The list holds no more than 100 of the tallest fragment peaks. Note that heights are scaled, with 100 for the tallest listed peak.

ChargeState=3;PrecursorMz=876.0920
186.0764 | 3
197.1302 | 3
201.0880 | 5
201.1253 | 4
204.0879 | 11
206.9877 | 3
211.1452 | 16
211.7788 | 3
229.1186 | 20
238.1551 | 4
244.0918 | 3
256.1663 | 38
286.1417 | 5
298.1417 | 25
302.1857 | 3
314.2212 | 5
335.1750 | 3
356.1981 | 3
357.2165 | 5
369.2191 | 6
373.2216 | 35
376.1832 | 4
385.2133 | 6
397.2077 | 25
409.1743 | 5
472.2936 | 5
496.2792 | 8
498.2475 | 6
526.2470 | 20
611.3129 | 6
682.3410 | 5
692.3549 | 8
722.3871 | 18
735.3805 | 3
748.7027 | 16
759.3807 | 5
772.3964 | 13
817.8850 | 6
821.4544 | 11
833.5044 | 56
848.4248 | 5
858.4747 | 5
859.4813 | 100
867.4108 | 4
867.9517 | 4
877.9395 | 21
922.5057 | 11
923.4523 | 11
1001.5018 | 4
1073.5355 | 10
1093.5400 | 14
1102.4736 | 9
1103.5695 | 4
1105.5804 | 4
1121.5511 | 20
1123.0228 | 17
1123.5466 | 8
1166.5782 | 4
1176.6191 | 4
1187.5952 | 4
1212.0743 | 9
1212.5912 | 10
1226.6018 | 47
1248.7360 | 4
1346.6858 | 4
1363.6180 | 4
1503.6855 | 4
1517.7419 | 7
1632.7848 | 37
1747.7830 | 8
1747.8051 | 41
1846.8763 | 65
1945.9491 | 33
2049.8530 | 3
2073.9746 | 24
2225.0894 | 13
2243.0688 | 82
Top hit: GVVEPAEVVDNGDQTH(cam)TVSYVPTR [moderate]; or GVVEPAEVVDNGD(cam)QTHTVSYVPTR [very weak]
Too few site-determining ions to place the modification firmly.
Measured neutral mass: 2625.254 Da
Fragment ions under the best match: 238.1551 -> b3-H2O | 256.1663 -> b3 | 298.1417 -> EPA internal | 356.1981 -> y3-NH3 | 357.2165 -> a4 | 373.2216 -> y3 | 385.2133 -> b4 | 397.2077 -> VEPA internal | 472.2936 -> y4 | 496.2792 -> PAEVV internal | 682.3410 -> b7 | 722.3871 -> y6 | 759.3807 -> y13++ | 821.4544 -> y7 | 922.5057 -> y8 | 923.4523 -> y16++ | 1121.5511 -> y20++ | 1166.5782 -> b12 | 1226.6018 -> b23++ | 1517.7419 -> y13 | 2073.9746 -> y18 | 2225.0894 -> y20-NH3

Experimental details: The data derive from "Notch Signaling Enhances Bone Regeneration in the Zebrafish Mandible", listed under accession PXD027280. Organism of origin: Danio rerio. Recorded for this sample: material: regenerating mandible tissue. The digest was prepared with trypsin. The spectra were recorded on Q Exactive HF. Fragment m/z values are singly charged equivalents where a charge could be assigned, and as recorded otherwise.